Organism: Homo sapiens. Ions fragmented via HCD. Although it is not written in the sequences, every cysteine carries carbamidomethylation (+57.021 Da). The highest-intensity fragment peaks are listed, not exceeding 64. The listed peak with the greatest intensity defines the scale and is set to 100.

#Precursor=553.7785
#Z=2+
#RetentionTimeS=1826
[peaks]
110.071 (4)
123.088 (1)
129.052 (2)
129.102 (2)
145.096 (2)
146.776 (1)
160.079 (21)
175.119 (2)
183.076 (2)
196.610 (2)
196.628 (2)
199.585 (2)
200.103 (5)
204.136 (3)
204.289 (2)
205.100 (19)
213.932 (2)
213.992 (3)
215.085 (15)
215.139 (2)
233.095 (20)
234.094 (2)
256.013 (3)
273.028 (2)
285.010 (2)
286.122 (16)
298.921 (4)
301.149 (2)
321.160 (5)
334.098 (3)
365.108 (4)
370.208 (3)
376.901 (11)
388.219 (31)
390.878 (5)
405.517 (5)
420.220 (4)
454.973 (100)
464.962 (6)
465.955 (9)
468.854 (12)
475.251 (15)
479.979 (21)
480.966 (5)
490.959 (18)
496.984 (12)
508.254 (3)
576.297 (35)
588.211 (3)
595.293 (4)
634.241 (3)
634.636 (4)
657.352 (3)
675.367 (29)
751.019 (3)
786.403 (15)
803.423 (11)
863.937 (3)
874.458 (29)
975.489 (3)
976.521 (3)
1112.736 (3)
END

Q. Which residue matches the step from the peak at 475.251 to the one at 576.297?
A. gap=101.046; residue=threonine (T); residue mass=101.048

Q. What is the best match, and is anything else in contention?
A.
1. MTAQVTSPSGK [99%]

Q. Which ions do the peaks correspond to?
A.
204.136,y2
388.219,y4
475.251,y5
576.297,y6
675.367,y7
803.423,y8
874.458,y9
233.095,b2
129.102,y1-H2O
370.208,y4-H2O
657.352,y7-H2O
786.403,y8-NH3
215.085,b2-H2O
286.122,b3-H2O
205.100,a2
200.103,int(AQ)
301.149,int(TAQ)

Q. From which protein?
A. Filamin-A (FLNA, P21333), residues 2174 to 2184; it is shared, with other genes numbering 1.

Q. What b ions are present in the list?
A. b2.